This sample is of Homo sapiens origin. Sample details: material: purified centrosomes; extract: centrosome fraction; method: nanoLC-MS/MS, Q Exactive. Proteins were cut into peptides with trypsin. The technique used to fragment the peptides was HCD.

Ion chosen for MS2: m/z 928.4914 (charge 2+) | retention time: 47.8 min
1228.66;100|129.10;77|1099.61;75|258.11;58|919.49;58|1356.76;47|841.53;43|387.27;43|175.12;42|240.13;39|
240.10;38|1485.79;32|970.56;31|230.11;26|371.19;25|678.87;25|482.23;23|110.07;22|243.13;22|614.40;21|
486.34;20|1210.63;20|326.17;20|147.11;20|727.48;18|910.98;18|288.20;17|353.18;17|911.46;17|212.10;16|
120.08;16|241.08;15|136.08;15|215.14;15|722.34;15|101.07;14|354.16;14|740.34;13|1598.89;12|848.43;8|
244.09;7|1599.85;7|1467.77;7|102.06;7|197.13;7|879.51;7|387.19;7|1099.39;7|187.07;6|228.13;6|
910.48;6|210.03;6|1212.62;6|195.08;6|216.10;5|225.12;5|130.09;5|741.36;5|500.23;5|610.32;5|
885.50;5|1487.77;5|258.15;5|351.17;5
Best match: QEIEKEEENLQVVLR [high]
Formula: C79H134N22O29
Monoisotopic mass: 1854.9687 Da
Cleavages seen: 13 of 14
Labelled peaks:
101.07	a1
102.06	imm E
175.12	y1
215.14	EI-CO internal
216.10	EN-CO internal
225.12	EI-H2O internal
228.13	NL internal
230.11	a2
240.10	b2-H2O
240.13	EK-H2O internal
241.08	b2-NH3
243.13	EI internal
244.09	EN internal
258.11	b2
258.15	EK internal
288.20	y2
353.18	b3-H2O
354.16	b3-NH3
371.19	b3
387.19	EKE internal
387.27	y3
482.23	b4-H2O
486.34	y4
500.23	b4
610.32	b5-H2O
614.40	y5
678.87	y11^2+
727.48	y6
740.34	b6-NH3
841.53	y7
919.49	p-H2O^2+
970.56	y8
1099.61	y9
1210.63	y10-H2O
1228.66	y10
1356.76	y11
1467.77	y12-H2O
1485.79	y12
1598.89	y13